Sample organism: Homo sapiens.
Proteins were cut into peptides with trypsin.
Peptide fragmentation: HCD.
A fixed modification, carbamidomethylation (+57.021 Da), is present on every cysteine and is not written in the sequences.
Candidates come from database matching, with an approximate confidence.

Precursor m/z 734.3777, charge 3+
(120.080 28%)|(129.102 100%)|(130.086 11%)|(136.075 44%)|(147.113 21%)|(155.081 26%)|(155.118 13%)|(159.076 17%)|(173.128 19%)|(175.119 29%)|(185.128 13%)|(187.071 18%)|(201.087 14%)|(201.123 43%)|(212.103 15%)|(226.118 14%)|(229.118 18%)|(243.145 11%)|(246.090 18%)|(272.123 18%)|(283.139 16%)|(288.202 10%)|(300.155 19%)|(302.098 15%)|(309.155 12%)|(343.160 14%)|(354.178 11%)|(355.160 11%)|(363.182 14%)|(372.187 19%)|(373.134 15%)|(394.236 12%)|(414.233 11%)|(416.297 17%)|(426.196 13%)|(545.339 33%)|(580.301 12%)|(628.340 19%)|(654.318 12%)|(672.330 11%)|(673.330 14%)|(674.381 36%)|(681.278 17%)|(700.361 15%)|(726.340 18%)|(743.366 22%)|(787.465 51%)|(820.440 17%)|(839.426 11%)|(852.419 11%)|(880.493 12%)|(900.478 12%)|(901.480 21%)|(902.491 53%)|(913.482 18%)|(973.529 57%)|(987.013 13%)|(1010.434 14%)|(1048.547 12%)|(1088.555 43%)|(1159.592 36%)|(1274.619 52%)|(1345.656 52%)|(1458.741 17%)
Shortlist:
1. [Carbamyl]-KAEAAASALADADADLEERLK (99%)
PTMs: carbamylation on the N-terminus
Calculated monoisotopic mass: 2200.0972 Da
Precursor error: +6.4 ppm
Neutral mass: 2200.111 Da
Annotated peaks: 147.113 = y1; 416.297 = y3; 545.339 = y4; 674.381 = y5; 787.465 = y6; 394.236 = y6^2; 902.491 = y7; 973.529 = y8; 1088.555 = y9; 1159.592 = y10; 580.301 = y10^2; 1274.619 = y11; 1345.656 = y12; 673.330 = y12^2; 1458.741 = y13; 243.145 = b2; 372.187 = b3; 672.330 = b7; 743.366 = b8; 129.102 = y1-18; 130.086 = y1-17; 226.118 = b2-17; 354.178 = b3-18; 355.160 = b3-17; 426.196 = b4-17; 654.318 = b7-18; 726.340 = b8-17; 363.182 = b8-18^2; 839.426 = b9-17; 159.076 = int(AS); 185.128 = int(AL); 187.071 = int(AD); 201.087 = int(AE); 201.123 = int(DL-28); 229.118 = int(DL); 272.123 = int(AEA); 300.155 = int(LAD); 302.098 = int(DAD); 343.160 = int(AEAA); 373.134 = int(ADAD)